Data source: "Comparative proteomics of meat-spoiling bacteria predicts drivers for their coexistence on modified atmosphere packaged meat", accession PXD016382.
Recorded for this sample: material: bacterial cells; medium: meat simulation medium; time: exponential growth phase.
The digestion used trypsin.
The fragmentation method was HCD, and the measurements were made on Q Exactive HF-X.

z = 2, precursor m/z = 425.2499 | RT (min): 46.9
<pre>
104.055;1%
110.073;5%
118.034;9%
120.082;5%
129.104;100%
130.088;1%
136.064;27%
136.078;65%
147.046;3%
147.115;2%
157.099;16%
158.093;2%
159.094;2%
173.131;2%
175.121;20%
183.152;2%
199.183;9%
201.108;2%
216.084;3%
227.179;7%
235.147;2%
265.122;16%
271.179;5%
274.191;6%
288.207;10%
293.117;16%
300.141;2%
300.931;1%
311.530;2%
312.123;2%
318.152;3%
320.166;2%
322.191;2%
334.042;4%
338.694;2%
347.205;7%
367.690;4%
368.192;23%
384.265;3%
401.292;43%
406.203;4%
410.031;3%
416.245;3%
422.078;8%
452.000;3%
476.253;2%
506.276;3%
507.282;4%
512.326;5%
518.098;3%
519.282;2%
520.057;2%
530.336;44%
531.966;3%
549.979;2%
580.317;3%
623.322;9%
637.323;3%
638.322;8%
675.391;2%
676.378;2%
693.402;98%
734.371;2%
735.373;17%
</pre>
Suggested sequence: GVYELLR (98%)
Mods: none
Precursor mass error: +11.3 ppm
Explained intensity: 72%
Neutral mass: 848.485 Da
Annotation: y1 175.121, y2 288.207, y3 401.292, y4 530.336, y5 693.402, y5²⁺ 347.205, b2 157.099, b3 320.166, y1-NH3 158.093, y2-NH3 271.179, y3-NH3 384.265, y4-H2O 512.326, y5-H2O 675.391, y5-NH3 676.378, y5-NH3²⁺ 338.694, a2 129.104, prec-H2O²⁺ 416.245, internal LL-CO 199.183, internal LL 227.179, internal YE-CO 265.122, internal YE 293.117, internal YEL 406.203, Imm-Y 136.078